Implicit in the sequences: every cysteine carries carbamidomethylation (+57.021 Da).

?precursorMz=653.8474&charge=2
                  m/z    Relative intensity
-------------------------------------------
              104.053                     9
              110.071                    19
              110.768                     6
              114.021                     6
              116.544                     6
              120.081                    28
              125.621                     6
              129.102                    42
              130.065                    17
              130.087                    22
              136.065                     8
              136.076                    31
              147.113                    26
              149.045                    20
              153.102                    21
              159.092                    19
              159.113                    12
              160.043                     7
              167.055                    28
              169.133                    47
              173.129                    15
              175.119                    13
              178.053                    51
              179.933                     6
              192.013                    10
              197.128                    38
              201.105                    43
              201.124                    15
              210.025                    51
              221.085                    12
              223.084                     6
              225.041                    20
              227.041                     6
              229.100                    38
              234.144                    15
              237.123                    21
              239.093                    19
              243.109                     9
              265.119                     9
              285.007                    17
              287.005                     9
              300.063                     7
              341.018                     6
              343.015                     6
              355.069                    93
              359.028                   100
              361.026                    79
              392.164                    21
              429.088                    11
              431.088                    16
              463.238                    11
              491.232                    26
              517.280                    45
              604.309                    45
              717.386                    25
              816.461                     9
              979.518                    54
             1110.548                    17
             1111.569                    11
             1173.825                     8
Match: VPMYVISPWSK [99%]
Chemical formula: C63H95N13O15S
Calculated monoisotopic mass: 1305.6791 Da
Precursor mass error: +0.9 ppm
Explained intensity: 36%
Bonds covered: 8 of 10
Observed mass: 1305.680 Da
Order taken from the database: V1-P2, P8-W9
Marked peaks: 104.05 immonium M | 129.10 y_1-H2O | 130.09 y_1-NH3 | 136.08 immonium Y | 147.11 y_1 | 159.09 immonium W | 169.13 a_2 | 197.13 b_2 | 234.14 y_2 | 392.16 int. PMY | 463.24 a_4 | 491.23 b_4 | 517.28 y_4 | 604.31 y_5 | 717.39 y_6 | 816.46 y_7 | 979.52 y_8 | 1110.55 y_9

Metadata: Peptides were generated by digestion with trypsin. Instrument of acquisition: Orbitrap Fusion. Charge deconvolution was applied to those fragments whose charge was readable.